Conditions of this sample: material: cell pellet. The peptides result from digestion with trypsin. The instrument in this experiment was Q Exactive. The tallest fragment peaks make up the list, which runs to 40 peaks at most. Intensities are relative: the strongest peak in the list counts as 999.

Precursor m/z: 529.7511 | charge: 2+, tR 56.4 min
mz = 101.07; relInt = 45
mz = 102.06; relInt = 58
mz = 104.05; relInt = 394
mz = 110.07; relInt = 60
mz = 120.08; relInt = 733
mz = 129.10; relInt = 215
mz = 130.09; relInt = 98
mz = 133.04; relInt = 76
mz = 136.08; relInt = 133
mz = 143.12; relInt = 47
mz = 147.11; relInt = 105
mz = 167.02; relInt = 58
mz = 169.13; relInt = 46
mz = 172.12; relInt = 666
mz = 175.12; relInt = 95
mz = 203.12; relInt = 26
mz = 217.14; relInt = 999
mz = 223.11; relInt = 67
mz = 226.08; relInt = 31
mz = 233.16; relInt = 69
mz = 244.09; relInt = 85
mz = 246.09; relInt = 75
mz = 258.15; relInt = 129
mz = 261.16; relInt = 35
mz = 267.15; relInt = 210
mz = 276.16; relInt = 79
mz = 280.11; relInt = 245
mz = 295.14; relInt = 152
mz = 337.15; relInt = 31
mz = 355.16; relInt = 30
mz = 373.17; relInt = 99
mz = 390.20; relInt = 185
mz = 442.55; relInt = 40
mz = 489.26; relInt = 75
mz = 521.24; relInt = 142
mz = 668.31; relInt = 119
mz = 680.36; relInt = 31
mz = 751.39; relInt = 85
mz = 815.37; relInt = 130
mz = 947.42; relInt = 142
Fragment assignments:
| m/z | ion |
|---|---|
| 120.08 | imm F |
| 104.05 | imm M |
| 280.11 | a2 |
| 267.15 | y4²⁺ |
| 521.24 | parent-NH3²⁺ |
| 175.12 | y1 |
| 751.39 | y6 |
| 133.04 | a1 |
| 680.36 | y5 |
Peptide: C[Carbamidomethyl]FAFLMNR (confidence 95%)
Formula: C47H71N13O11S2 | Precursor error: +3.7 ppm | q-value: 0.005 | Protein: SpoIIE family protein phosphatase (FUT82_11445, A0A0B7GXX5) | Protein positions: 365-372 | Measured neutral mass: 1057.488 Da | Order not fixed by the main ion series: C1-F2, L5-N7